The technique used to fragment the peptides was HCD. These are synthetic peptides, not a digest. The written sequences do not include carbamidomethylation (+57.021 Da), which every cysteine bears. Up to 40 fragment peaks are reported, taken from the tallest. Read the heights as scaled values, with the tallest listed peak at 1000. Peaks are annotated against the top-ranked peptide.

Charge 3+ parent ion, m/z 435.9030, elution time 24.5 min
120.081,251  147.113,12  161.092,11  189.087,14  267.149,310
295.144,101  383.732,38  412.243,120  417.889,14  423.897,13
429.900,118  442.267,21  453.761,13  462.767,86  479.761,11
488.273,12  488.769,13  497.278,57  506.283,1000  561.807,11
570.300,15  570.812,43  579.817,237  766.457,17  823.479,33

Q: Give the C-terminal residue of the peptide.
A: K = lysine.

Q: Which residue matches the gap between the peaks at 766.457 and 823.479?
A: The spacing of 57.022 matches glycine (G), whose residue mass is 57.021.

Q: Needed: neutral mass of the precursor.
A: The expression (m/z − 1.00728) × 3 evaluates to 1304.687 Da.

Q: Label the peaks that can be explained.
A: 120.081 -> imm F | 147.113 -> y1 | 161.092 -> internal-ST-CO | 189.087 -> internal-ST | 267.149 -> a2 | 295.144 -> b2 | 383.732 -> y7^2 | 412.243 -> y8^2 | 429.900 -> precursor-H2O^3 | 442.267 -> y4 | 453.761 -> y9-H2O^2 | 462.767 -> y9^2 | 497.278 -> y10-H2O^2 | 506.283 -> y10^2 | 570.812 -> y11-H2O^2 | 579.817 -> y11^2 | 766.457 -> y7 | 823.479 -> y8

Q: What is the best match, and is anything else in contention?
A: FFSTGPARPPTK (confidence 0.99)

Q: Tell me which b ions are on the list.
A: b2.

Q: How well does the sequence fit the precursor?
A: The m/z should be 435.9032 in theory, so the error is -0.4 ppm.

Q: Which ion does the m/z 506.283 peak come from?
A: The ion y10^2 accounts for m/z 506.283: the last 10 residues (STGPARPPTK), charge 2+.